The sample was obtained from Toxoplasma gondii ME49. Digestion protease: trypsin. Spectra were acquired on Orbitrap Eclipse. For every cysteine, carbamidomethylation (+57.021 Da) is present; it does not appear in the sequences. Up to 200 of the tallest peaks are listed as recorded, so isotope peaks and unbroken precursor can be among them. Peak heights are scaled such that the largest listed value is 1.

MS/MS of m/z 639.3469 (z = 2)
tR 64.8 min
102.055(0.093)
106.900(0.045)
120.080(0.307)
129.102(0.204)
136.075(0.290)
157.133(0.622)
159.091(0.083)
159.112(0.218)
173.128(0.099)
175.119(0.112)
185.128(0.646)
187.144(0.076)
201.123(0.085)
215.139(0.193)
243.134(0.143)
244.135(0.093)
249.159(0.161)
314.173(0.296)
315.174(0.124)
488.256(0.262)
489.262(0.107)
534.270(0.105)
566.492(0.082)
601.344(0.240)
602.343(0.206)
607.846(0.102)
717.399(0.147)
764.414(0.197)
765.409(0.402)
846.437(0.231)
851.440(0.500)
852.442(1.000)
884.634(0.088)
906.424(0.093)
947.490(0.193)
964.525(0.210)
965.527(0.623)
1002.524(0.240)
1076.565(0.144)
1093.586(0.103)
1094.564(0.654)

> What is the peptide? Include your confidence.
ALELSYLNAQR
Assignment confidence: 0.99

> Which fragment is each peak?
  175.119 y(1)
  488.256 y(4)
  601.344 y(5)
  764.414 y(6)
  851.440 y(7)
  964.525 y(8)
  185.128 b(2)
  314.173 b(3)
  947.490 y(8)-NH3
  157.133 a(2)
  102.055 imm. E
  136.075 imm. Y
  315.174 b(3)+i
  489.262 y(4)+i

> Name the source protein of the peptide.
HotDog ACOT-type domain-containing protein (TGME49_265360, S8EZA3), residues 392 to 402.

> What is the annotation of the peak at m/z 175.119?
Identity of m/z 175.119: y(1) - the last residue (R), charge 1+.

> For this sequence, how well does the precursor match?
The calculated m/z is 639.3461, so the error is +1.3 ppm.